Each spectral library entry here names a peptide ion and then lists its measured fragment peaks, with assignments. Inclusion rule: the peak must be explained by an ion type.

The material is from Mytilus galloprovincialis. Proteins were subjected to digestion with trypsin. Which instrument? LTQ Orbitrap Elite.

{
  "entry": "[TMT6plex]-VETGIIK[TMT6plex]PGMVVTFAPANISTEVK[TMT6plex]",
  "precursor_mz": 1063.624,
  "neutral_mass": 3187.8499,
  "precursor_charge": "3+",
  "data": [[230.170, 52, "intact tag"], [283.140, 17, "int(PAN)"], [301.244, 15, "a1"], [329.239, 11, "b1"], [376.275, 28, "y1"], [430.289, 7, "a2"], [458.282, 16, "b2"], [475.344, 28, "y2"], [559.331, 7, "b3"], [604.389, 12, "y3"], [616.349, 14, "b4"], [701.440, 9, "a5"], [705.434, 17, "y4"], [729.432, 32, "b5"], [792.466, 57, "y5"], [842.517, 25, "b6"], [905.548, 7, "y6"], [1019.593, 14, "y7"], [1090.620, 9, "y8"], [1187.683, 100, "y9"], [1199.764, 35, "b7"], [1258.729, 23, "y10"], [1405.785, 9, "y11"], [1484.893, 16, "b10"], [1506.834, 9, "y12"], [1990.090, 7, "y17"]]
}
Reliability: 99%

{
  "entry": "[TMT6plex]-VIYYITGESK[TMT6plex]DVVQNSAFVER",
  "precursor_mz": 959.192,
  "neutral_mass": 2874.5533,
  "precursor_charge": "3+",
  "data": [[120.081, 13, "imm F"], [136.076, 14, "imm Y"], [175.119, 44, "y1"], [230.170, 97, "intact tag"], [301.243, 41, "a1"], [329.238, 77, "b1"], [414.328, 13, "a2"], [442.321, 44, "b2"], [605.385, 55, "b3"], [768.446, 79, "b4"], [822.413, 17, "y7"], [881.534, 37, "b5"], [950.468, 34, "y8"], [1148.607, 100, "y10"], [1263.620, 28, "y11"]]
}
Reliability: 99%